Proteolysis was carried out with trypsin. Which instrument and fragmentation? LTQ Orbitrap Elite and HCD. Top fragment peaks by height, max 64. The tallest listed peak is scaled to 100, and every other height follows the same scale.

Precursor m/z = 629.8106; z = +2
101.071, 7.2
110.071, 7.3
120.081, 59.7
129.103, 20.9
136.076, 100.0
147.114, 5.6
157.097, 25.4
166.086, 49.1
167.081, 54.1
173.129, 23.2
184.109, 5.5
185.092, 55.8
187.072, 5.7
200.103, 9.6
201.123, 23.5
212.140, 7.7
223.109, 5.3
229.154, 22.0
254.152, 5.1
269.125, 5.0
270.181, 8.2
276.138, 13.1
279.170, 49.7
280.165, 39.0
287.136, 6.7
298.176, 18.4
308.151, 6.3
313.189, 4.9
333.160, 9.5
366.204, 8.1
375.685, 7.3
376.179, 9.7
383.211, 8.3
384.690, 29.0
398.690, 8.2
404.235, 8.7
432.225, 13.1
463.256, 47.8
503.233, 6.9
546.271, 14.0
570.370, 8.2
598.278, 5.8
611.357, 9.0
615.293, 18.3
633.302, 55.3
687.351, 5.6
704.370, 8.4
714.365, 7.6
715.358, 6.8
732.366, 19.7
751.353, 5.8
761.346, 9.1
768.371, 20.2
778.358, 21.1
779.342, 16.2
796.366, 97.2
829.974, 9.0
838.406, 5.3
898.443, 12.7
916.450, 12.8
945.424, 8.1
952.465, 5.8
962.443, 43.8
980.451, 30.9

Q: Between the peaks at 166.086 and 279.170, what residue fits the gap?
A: The peaks are 113.084 apart, matching leucine or isoleucine (L/I) with residue mass 113.084.

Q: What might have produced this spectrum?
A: M(+15.99)KGVNSYPSLF
P(correct): 0.99

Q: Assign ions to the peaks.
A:
- y1, 166.086
- y2, 279.170
- y3, 366.204
- y4, 463.256
- b2, 276.138
- b3, 333.160
- b4, 432.225
- b5, 546.271
- b6, 633.302
- b7, 796.366
- b7^2, 398.690
- b9, 980.451
- b2-CH4SO, 212.140
- b6-H2O, 615.293
- b6-H2O^2, 308.151
- b7-CH4SO, 732.366
- b7-H2O, 778.358
- b7-NH3, 779.342
- b9-CH4SO, 916.450
- b9-H2O, 962.443
- a4, 404.235
- a7, 768.371
- internal GV-CO, 129.103
- internal GV, 157.097
- internal PS-H2O, 167.081
- internal SL-CO, 173.129
- internal PS, 185.092
- internal SL, 201.123
- internal PSL-H2O, 280.165
- internal PSL, 298.176
- Imm-F, 120.081
- Imm-Y, 136.076